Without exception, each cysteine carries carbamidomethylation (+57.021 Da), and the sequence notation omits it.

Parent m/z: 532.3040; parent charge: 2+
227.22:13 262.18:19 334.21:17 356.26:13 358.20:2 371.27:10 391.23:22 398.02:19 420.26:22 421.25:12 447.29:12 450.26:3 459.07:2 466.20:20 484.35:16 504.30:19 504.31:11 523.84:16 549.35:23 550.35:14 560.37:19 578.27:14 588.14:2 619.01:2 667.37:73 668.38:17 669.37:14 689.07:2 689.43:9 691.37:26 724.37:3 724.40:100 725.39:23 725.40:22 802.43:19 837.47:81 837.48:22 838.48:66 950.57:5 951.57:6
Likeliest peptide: LLLGYLEDK - 0.99
Modified residues: none | Molecular formula: C50H82N10O15 | Calculated monoisotopic mass: 1062.5961 Da | Precursor mass error: -2.5 ppm | Bonds covered: 7 of 8 | Protein: Vacuolar protein 8 (VAC8, P39968) | Organism: Saccharomyces cerevisiae | Precursor neutral mass: 1062.593 Da | Cleavage: one end was not made by the enzyme
Ions assigned:
y6+: 724.40
y7+: 837.47
y5+: 667.37
y6+ isotope: 725.39
y3+: 391.23
y2+: 262.18
b5+: 560.37
y4+: 504.30
b7+: 802.43
y5++: 334.21
y5+ isotope: 668.38
b2+: 227.22
y8+: 950.57

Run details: The origin of the sample is Saccharomyces cerevisiae. Recorded for this sample: strain: BY4741; material: isolated vacuoles; genotype: wild type; time: stationary phase. Digestion: trypsin. The fragment scans are low resolution (about ±0.5 m/z).